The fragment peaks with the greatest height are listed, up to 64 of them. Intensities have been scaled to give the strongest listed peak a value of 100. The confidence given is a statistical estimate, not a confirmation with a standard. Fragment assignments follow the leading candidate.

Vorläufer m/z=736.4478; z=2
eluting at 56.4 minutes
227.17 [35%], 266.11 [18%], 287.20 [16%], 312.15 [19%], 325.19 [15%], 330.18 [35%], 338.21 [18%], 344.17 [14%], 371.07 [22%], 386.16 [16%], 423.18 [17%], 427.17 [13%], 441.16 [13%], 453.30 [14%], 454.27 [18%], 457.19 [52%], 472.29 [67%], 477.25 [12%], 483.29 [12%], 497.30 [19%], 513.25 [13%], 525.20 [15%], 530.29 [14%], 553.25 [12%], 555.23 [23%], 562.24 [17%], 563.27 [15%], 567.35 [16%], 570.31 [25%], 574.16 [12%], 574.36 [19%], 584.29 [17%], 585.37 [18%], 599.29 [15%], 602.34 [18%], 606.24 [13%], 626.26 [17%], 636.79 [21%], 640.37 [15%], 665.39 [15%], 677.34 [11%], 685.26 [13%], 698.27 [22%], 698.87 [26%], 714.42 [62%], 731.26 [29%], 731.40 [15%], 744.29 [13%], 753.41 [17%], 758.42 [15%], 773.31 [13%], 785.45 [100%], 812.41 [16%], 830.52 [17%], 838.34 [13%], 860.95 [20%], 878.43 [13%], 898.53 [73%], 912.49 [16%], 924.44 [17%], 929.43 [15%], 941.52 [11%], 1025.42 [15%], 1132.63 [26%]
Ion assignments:
  472.29 y4
  585.37 y5
  714.42 y6
  785.45 y7
  898.53 y8
  1132.63 y10
  227.17 b2
  574.36 b5
Top hit: ILLSFLAEIPSIR (prob. 99%)
PTMs: none
Elemental formula: C70H118N16O18
Calculated mass: 1470.8810 Da
Error: +0.0 ppm
Share of listed intensity explained: 29%
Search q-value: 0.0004
Order not shown by the fragments: S4-F5, P10-R13

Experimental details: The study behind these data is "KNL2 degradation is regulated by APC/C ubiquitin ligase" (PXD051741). Sample from Arabidopsis thaliana. Conditions of this sample: extract: IgG bead affinity purification, in-gel tryptic digest. The proteins underwent trypsin digestion. The instrument in this experiment was maXis.